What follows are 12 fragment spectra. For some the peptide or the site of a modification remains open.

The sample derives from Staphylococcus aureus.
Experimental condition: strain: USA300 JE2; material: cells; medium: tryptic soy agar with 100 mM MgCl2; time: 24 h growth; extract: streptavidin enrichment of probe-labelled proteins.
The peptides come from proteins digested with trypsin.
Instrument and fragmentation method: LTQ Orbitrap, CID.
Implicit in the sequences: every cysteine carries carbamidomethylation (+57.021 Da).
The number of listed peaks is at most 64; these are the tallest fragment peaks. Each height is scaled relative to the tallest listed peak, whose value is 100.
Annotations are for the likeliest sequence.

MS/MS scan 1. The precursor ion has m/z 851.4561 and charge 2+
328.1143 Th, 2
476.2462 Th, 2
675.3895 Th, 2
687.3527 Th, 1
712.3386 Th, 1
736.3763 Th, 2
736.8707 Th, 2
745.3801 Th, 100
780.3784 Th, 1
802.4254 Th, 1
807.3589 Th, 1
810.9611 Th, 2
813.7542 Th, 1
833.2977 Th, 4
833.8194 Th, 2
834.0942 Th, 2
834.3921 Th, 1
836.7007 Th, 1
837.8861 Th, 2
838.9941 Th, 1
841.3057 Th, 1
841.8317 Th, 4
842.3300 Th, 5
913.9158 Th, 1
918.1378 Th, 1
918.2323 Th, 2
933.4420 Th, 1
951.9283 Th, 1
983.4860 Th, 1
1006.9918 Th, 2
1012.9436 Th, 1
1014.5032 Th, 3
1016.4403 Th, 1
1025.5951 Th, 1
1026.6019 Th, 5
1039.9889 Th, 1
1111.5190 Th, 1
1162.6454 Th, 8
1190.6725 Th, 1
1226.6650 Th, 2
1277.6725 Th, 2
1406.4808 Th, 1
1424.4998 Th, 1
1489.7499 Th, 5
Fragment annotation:
ion	m/z
y4	476.2462
y10	1162.6454
y11 +D	1277.6725
y13 +PD	1489.7499
y13(2+)	745.3801
b11	1226.6650
y13-H2O(2+)	736.3763
y13-NH3(2+)	736.8707
internal PDD	328.1143
Candidates:
1. VLPDDPTIYLVNTNK (high)
Chemical formula: C77H124N18O25

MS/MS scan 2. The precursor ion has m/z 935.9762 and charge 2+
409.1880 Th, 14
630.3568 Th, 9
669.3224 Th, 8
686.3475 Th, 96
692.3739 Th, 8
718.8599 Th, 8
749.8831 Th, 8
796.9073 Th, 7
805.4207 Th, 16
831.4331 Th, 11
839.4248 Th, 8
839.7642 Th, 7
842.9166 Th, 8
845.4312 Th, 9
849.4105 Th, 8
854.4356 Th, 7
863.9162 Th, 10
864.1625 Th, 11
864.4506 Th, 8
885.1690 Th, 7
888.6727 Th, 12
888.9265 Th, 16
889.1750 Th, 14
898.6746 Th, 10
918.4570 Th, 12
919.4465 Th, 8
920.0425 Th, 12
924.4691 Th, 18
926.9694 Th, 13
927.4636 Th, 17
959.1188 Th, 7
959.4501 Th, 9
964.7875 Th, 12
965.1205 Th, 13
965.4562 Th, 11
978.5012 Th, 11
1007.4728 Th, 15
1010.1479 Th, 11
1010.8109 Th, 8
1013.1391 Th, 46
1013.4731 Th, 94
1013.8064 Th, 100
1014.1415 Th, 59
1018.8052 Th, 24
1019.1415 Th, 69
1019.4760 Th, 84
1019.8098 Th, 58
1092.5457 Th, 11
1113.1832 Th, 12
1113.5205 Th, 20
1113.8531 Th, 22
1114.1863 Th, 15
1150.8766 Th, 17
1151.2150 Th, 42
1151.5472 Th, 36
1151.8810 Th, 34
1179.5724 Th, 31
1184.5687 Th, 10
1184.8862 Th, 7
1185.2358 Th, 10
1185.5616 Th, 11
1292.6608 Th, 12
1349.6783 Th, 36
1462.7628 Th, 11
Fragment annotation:
ion	m/z
y6	630.3568
y8 +SF	864.4506
y9 +N	978.5012
y10 +N	1092.5457
y11 +S	1179.5724
y12 +L	1292.6608
y13 +G	1349.6783
y14 +I	1462.7628
y15(2+) +F	805.4207
b3 +NFF	409.1880
b6 +IGL	692.3739
y15-NH3(2+)	796.9073
precursor-H2O(2+)	926.9694
precursor-NH3(2+)	927.4636
Candidates:
1. NFFIGLSNNSFLNNAAK (high)
Chemical formula: C85H127N23O25

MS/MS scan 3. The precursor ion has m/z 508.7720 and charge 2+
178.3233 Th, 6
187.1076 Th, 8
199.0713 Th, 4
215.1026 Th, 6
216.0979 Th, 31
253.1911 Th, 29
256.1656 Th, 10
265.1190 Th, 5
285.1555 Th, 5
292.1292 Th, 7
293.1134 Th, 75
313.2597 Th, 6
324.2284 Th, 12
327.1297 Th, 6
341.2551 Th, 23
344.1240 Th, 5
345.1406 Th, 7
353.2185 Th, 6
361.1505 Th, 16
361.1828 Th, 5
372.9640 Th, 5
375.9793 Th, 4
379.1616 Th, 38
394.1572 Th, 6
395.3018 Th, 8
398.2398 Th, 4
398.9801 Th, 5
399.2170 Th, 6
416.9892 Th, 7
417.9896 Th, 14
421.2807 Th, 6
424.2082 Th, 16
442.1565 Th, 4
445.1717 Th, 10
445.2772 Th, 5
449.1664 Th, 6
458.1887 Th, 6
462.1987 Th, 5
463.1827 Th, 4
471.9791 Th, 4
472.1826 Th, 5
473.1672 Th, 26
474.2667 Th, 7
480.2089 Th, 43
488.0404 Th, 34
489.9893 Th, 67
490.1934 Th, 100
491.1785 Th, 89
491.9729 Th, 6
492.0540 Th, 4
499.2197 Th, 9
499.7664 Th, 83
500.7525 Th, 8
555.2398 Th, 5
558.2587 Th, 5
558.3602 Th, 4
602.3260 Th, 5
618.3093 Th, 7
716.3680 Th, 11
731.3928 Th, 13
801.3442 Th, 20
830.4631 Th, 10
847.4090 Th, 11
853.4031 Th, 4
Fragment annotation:
ion	m/z
y4	445.2772
y5 +L	558.3602
b2 +QS	216.0979
b2-NH3	199.0713
b4-NH3	442.1565
b5-NH3	555.2398
b8-NH3	853.4031
precursor-H2O(2+)	499.7664
Candidates:
1. QSDQLNALK (high)
Chemical formula: C42H73N13O16

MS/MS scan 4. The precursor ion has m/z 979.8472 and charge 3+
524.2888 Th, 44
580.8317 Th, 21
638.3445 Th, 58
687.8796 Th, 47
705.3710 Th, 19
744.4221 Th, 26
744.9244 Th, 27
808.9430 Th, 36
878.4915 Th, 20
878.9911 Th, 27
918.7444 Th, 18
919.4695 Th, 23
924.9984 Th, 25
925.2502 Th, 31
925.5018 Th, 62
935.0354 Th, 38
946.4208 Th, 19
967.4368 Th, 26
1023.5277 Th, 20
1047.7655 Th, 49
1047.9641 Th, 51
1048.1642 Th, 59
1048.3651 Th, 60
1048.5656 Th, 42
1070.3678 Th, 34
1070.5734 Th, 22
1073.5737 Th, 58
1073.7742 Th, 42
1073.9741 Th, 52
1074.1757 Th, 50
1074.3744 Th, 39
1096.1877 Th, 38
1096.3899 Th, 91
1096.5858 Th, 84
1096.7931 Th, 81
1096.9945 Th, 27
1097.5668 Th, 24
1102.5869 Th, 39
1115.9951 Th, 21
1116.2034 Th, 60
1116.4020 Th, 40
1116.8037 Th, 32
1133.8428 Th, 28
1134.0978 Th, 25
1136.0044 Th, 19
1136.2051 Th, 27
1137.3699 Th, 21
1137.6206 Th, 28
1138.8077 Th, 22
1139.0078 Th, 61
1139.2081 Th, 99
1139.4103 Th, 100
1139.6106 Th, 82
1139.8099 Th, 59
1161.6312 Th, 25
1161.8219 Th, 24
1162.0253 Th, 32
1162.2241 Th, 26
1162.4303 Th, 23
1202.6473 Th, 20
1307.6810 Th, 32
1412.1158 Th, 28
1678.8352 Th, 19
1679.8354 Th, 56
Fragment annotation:
ion	m/z
y12	1307.6810
y17(2+)	919.4695
y21(2+)	1102.5869
y23(2+) +AE	1202.6473
Candidates:
1. GLTYVAEPIGVICGVTPTTNPTSTTIFK (low)

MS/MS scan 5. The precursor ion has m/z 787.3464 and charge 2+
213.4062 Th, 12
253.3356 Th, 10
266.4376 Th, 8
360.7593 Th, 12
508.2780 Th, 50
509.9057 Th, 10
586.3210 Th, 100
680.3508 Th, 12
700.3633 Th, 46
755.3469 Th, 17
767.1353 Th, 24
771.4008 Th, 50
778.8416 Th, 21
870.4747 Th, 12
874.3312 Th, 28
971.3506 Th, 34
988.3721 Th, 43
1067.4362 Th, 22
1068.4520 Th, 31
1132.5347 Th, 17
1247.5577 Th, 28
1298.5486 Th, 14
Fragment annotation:
ion	m/z
y5	586.3210
y6 +N	700.3633
y7 +A	771.4008
y8 +V	870.4747
y10 +DM(+15.99)	1132.5347
y11 +D	1247.5577
b7	874.3312
b8 +N	988.3721
b11 +PNV	1298.5486
b8-NH3	971.3506
precursor-CH4SO(2+)	755.3469
precursor-NH3(2+)	778.8416
Candidates:
1. YYDDM(+15.99)VANPNVEK (very high)
Chemical formula: C68H100N16O25S

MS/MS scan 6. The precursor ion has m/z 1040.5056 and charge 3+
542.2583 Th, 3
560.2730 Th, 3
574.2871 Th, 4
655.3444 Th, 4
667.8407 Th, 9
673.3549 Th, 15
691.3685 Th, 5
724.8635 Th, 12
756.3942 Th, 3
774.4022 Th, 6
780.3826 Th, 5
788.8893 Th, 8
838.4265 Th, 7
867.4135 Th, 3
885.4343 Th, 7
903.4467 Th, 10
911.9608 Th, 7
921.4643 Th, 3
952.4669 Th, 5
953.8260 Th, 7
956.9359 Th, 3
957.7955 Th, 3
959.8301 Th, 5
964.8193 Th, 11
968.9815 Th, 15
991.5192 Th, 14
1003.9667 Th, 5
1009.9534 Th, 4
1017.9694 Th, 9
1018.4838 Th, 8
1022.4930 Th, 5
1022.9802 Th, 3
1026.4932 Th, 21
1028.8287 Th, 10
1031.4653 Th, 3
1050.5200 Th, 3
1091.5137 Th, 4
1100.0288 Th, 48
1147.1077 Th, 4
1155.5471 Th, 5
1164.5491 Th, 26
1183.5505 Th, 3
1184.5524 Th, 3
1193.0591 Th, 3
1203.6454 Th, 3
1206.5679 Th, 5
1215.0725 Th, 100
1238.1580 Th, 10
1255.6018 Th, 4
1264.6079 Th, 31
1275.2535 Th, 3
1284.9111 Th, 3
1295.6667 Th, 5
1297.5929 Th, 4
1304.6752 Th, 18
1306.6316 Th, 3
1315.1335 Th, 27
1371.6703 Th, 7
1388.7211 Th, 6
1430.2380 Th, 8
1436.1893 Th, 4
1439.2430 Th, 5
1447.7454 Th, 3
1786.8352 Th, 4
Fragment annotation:
ion	m/z
y11(2+)	667.8407
y12(2+) +N	724.8635
y13(2+) +Q	788.8893
y14(2+) +V	838.4265
y15(2+) +F	911.9608
y16(2+) +N	968.9815
y17(2+) +D	1026.4932
y18(2+) +F	1100.0288
y19(2+) +E	1164.5491
y20(2+) +T	1215.0725
y21(2+) +V	1264.6079
y22(2+) +T	1315.1335
y23(2+) +L	1371.6703
y24(2+) +E	1436.1893
y24(3+)	957.7955
b6	691.3685
b8 +TE	921.4643
b10 +FD	1183.5505
b11 +N	1297.5929
y13-NH3(2+)	780.3826
y18-NH3(2+)	1091.5137
y19-H2O(2+)	1155.5471
y20-NH3(2+)	1206.5679
y21-H2O(2+)	1255.6018
b5-H2O	574.2871
b6-H2O	673.3549
b7-H2O	774.4022
b8-H2O	903.4467
b9-H2O	1050.5200
b10+i	1184.5524
Candidates:
1. FTELTVTEFDNFVQNPSLESHYFQVK (very high)
Chemical formula: C144H207N33O45

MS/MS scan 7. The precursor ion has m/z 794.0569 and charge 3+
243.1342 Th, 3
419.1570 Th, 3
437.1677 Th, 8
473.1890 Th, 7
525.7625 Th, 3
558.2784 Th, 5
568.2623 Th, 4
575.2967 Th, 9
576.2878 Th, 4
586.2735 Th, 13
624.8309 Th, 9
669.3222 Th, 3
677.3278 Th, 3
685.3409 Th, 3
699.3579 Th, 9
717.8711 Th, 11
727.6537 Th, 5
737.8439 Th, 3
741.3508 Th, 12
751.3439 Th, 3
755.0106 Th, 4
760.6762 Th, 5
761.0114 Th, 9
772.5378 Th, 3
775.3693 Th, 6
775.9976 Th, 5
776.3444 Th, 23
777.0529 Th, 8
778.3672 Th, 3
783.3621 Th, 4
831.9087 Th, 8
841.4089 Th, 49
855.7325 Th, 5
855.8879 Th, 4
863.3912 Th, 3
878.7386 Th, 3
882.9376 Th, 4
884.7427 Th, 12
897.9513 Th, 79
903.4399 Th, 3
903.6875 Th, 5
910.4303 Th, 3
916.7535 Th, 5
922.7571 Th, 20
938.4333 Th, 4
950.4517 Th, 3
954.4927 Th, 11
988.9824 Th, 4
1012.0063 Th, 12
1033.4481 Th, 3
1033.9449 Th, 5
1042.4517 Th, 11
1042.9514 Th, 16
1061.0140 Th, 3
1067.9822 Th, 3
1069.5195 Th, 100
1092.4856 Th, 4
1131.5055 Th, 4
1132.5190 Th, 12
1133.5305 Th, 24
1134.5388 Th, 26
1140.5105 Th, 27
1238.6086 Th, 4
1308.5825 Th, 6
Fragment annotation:
ion	m/z
y5	677.3278
y10	1238.6086
y12(2+) +NE	741.3508
y14(2+) +VT	841.4089
y15(2+) +L	897.9513
y16(2+) +I	954.4927
y17(2+) +D	1012.0063
y18(2+) +D	1069.5195
b2 +IE	243.1342
b4 +DD	473.1890
b5 +I	586.2735
b6 +L	699.3579
y13-NH3(2+)	783.3621
y18-NH3(2+)	1061.0140
b5-H2O	568.2623
a5	558.2784
Candidates:
1. IEDDILVTNEGYEVLTHYEK (high)
Chemical formula: C106H162N24O38

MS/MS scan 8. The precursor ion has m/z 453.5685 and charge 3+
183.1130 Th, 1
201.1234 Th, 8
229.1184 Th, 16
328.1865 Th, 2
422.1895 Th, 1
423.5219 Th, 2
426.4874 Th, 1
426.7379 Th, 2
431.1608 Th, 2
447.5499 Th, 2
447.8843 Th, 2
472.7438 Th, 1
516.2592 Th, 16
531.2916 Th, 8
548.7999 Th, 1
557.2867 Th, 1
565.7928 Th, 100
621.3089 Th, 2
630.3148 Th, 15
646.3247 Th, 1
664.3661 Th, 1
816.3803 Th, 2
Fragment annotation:
ion	m/z
y7	816.3803
y8(2+) +K	472.7438
y9(2+) +S	516.2592
y10(2+) +V	565.7928
y11(2+) +E	630.3148
b2 +VE	229.1184
b3 +V	328.1865
y11-H2O(2+)	621.3089
a2	201.1234
Candidates:
1. VEVSKPESQAER (high)
Chemical formula: C56H95N17O22

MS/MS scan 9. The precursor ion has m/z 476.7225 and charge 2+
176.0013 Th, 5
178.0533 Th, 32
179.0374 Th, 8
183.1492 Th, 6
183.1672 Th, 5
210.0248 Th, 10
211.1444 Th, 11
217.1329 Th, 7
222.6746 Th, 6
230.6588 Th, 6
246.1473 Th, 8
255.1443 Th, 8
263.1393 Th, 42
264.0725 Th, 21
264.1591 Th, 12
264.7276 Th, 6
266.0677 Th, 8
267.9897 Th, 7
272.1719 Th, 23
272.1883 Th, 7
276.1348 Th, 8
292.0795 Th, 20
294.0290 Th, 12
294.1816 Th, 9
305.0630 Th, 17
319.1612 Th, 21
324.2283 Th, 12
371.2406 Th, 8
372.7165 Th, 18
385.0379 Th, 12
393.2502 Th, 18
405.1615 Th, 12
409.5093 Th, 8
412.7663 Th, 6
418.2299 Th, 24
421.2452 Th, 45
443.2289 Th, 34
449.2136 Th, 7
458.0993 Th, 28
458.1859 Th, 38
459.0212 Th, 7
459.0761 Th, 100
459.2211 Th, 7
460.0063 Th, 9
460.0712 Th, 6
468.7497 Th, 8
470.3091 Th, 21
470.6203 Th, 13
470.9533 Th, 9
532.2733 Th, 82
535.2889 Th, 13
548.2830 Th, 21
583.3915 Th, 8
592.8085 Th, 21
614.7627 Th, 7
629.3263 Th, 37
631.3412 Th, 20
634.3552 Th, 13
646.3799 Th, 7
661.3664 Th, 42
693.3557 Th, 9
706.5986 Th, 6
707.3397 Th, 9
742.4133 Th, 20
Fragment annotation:
ion	m/z
y2 +PR	272.1719
y4 +FE	548.2830
y5 +L	661.3664
b2 +MC	292.0795
b3 +L	405.1615
y2-NH3	255.1443
Candidates:
1. MCLFEPR (moderate)

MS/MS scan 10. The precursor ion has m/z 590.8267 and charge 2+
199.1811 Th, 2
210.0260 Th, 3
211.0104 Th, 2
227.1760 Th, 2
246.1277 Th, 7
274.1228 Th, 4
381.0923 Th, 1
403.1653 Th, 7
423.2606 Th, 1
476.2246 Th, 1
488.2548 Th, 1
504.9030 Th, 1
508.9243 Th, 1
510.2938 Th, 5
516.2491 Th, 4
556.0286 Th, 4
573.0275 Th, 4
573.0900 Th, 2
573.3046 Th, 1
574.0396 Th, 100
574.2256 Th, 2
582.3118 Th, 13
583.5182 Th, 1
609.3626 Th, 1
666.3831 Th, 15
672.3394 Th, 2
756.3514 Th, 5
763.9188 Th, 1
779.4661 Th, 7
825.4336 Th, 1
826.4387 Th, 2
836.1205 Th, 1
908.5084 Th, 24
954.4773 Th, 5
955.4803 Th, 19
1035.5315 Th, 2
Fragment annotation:
ion	m/z
y7	825.4336
y8 +E	954.4773
b2 +LI	227.1760
a2	199.1811
precursor-NH3(2+)	582.3118
Candidates:
1. LIEDYTSLVK (low)

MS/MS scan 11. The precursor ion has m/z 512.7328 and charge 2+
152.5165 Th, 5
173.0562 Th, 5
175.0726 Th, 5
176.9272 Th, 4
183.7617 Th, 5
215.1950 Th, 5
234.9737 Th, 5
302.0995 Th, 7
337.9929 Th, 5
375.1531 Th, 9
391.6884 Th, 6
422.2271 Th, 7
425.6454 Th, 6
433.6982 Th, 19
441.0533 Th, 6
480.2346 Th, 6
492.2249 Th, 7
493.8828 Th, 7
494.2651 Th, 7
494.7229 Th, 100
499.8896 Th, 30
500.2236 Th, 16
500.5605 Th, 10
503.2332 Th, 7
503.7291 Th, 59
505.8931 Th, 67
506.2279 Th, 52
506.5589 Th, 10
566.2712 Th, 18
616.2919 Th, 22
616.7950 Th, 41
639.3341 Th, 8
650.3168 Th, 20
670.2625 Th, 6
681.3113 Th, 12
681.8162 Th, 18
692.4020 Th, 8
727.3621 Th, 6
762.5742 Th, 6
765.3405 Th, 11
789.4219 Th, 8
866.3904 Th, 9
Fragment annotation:
ion	m/z
y5	650.3168
y6 +D	765.3405
y7 +T	866.3904
y7(2+)	433.6982
b4	375.1531
precursor-H2O(2+)	503.7291
Candidates:
1. GTTDPYQDK (high)
Chemical formula: C43H65N11O18

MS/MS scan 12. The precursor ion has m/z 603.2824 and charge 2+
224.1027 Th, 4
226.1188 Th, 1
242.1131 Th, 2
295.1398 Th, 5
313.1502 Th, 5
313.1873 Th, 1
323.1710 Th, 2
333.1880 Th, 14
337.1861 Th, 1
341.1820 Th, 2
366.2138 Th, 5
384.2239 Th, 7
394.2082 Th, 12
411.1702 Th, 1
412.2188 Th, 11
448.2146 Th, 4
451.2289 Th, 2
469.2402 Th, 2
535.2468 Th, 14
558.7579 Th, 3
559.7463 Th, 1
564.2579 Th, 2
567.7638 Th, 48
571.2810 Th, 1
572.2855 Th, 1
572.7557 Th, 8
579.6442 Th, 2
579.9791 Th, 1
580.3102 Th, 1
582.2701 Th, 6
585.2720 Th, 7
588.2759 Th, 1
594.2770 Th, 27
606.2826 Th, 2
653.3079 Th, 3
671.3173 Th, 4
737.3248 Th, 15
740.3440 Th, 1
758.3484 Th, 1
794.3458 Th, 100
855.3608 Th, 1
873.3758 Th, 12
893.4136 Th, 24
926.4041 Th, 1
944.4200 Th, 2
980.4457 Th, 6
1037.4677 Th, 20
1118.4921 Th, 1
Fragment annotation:
ion	m/z
y3 +ASR	333.1880
y4 +D	448.2146
y5 +S	535.2468
y6 +A	606.2826
y7 +M	737.3248
y8 +G	794.3458
y9 +V	893.4136
y10 +S	980.4457
y11 +G	1037.4677
y12(2+) +P	567.7638
b3 +APG	226.1188
b4 +S	313.1502
b5 +V	412.2188
b6 +G	469.2402
b8 +MA	671.3173
b9 +S	758.3484
b10 +D	873.3758
b11 +A	944.4200
y6-H2O	588.2759
y12-H2O(2+)	558.7579
b4-H2O	295.1398
b5-H2O	394.2082
b6-H2O	451.2289
b7-H2O	582.2701
b8-H2O	653.3079
b9-H2O	740.3440
b10-H2O	855.3608
b11-H2O	926.4041
a5	384.2239
precursor-H2O(2+)	594.2770
internal PGS-H2O	224.1027
internal PGS	242.1131
internal PGSV	341.1820
Candidates:
1. APGSVGMASDASR (very high)
Chemical formula: C47H80N16O19S